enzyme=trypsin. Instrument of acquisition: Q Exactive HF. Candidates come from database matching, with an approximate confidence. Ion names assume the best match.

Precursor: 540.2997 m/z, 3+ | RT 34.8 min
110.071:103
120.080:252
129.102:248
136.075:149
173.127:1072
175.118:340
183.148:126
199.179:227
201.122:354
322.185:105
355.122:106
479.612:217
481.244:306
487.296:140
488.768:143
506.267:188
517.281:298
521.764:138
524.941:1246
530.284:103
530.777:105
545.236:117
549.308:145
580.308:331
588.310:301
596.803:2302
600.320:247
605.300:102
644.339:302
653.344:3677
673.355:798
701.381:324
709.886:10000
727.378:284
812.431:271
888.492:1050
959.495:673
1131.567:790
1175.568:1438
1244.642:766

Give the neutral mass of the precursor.
1617.877 Da, calculated as (m/z − 1.00728) × 3.

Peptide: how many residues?
14 residues in total.

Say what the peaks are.
175.118 -> y1 | 487.296 -> y4 | 673.355 -> y6 | 488.768 -> y8²⁺ | 596.803 -> y10²⁺ | 653.344 -> y11²⁺ | 709.886 -> y12²⁺ | 201.122 -> b2 | 812.431 -> y7-NH3 | 959.495 -> y8-NH3 | 530.284 -> y9-H2O²⁺ | 530.777 -> y9-NH3²⁺ | 1175.568 -> y10-NH3 | 644.339 -> y11-H2O²⁺ | 173.127 -> a2 | 120.080 -> imm F

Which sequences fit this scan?
  SILLDTFRGEQALR: 99%

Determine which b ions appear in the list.
b2.

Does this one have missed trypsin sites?
Yes, 1; the enzyme did not cut after R8.